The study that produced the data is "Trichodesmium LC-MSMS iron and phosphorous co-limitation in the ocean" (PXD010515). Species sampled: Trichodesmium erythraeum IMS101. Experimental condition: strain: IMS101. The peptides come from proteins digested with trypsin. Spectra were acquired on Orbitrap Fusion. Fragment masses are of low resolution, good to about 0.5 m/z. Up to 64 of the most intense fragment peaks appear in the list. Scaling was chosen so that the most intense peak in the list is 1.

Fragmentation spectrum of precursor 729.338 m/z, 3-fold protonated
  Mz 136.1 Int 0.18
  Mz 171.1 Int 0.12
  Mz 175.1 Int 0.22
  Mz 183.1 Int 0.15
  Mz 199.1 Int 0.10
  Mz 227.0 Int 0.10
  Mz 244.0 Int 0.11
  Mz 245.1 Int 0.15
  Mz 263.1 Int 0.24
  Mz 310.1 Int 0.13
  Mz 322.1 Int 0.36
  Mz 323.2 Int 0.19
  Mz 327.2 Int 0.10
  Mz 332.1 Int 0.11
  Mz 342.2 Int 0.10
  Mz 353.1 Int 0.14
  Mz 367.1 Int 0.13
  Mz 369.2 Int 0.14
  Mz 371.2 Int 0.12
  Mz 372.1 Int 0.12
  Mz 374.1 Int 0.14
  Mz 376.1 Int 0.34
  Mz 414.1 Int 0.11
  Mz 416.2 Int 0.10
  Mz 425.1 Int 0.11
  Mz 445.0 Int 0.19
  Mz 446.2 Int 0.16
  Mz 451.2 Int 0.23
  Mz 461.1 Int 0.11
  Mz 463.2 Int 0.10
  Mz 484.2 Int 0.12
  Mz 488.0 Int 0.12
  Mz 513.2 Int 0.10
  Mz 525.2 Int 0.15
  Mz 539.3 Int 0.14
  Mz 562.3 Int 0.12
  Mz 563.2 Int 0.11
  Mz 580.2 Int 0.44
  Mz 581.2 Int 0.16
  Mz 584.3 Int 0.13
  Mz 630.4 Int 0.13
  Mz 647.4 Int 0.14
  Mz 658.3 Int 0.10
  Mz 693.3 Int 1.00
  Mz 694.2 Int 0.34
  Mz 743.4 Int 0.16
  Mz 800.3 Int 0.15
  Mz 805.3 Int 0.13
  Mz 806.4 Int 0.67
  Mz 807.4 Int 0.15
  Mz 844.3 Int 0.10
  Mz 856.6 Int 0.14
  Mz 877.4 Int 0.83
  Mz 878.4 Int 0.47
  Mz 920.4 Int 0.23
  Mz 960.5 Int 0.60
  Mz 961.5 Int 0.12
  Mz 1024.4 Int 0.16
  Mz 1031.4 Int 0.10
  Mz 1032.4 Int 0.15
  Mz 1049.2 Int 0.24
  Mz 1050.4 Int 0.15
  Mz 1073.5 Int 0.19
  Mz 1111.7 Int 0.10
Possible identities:
* M[Oxidation]DISVNEDELM[Oxidation]AILEEFR (prob. 99%)
Mods: oxidation on M1 and oxidation on M11
Elemental formula: C92H148N22O35S2
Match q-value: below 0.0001
Protein's organism: Trichodesmium erythraeum
Neutral mass: 2184.992 Da
Residues whose order the peaks leave open: M1-D2, V5-E7
What each peak is:
175.1,y1
245.1,b2-H2O
263.1,b2
322.1,y2
376.1,b3
451.2,y3
463.2,b4
525.2,b9^2+
562.3,b5 or y4-H2O
580.2,y4
581.2,y4 isotope
658.3,b6-H2O
693.3,y5
694.2,y5 isotope
805.3,b7
806.4,y6
807.4,y6 isotope
877.4,y7
878.4,y7 isotope
920.4,b8
1024.4,y8